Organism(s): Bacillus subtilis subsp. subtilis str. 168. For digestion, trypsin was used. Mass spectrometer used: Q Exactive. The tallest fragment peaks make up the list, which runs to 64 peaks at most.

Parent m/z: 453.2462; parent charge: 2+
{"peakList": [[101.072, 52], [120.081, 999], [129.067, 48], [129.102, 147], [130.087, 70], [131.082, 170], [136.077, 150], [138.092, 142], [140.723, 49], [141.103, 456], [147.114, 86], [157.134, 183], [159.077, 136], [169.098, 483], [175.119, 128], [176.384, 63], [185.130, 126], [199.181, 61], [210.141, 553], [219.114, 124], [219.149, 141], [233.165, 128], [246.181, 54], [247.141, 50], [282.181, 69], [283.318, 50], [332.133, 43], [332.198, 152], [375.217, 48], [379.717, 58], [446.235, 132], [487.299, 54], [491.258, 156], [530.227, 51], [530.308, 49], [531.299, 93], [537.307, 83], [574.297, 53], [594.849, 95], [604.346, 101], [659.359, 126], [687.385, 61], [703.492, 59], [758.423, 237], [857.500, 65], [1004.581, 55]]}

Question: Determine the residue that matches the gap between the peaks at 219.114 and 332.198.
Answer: The distance between the peaks is 113.084, which fits the residue mass of leucine or isoleucine (L/I), 113.084.

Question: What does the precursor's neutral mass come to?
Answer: 904.478 Da, i.e. (m/z − 1.00728) × 2.

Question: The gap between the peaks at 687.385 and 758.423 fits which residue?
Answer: Difference 71.038, in line with alanine (A) (residue mass 71.037).

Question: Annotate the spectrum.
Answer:
m/z 175.119: y1 +R
m/z 446.235: y4 +AAE
m/z 574.297: y5 +Q
m/z 687.385: y6 +L
m/z 758.423: y7 +A
m/z 379.717: y7++
m/z 219.114: b2 +FA
m/z 332.198: b3 +L
m/z 531.299: b5 +QA
m/z 101.072: Imm-Q
m/z 120.081: Imm-F

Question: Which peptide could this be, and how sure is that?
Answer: FALQAAER
Conf.: confident

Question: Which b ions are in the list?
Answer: b2, b3 and b5.

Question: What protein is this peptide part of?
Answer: 2-oxoisovalerate dehydrogenase subunit beta (bfmBAB, P37941), residues 216 to 223.